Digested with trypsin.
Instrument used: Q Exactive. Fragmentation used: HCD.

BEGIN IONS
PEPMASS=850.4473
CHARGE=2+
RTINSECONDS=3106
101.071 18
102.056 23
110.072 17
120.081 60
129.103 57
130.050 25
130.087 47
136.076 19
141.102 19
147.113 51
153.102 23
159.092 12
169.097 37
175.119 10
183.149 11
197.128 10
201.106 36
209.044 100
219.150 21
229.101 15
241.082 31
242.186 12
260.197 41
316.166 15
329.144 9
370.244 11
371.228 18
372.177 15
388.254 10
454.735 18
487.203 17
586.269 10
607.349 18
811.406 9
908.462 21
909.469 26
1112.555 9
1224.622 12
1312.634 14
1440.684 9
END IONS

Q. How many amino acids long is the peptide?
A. Length: 14 residues.

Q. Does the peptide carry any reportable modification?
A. Yes; acetylation on the N-terminus.

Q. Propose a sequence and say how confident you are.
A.
#1 [+42.0106]-SELDVLRQEAEQLK, firm

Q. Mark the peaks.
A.
* 147.113 = y1
* 260.197 = y2
* 388.254 = y3
* 607.349 = y10^2+
* 130.050 = b1
* 372.177 = b3
* 487.203 = b4
* 586.269 = b5
* 1112.555 = b9
* 1312.634 = b11
* 1440.684 = b12
* 129.103 = y1-H2O
* 130.087 = y1-NH3
* 242.186 = y2-H2O
* 370.244 = y3-H2O
* 371.228 = y3-NH3
* 241.082 = b2-H2O
* 102.056 = a1
* 329.144 = internal-QEA
* 101.071 = Q immonium

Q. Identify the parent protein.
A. Guanine nucleotide-binding protein subunit beta (A0A1I8GCN0), residues 2 to 15; it is shared, with other genes numbering 4.

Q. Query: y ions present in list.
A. y1, y2, y3 and y10.

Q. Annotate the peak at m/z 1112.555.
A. The peak at m/z 1112.555 is the ion b9, which here means the first 9 residues (SELDVLRQE), charge 1+.

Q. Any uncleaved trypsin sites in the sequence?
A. Cleavage was missed after R7, for a total of 1.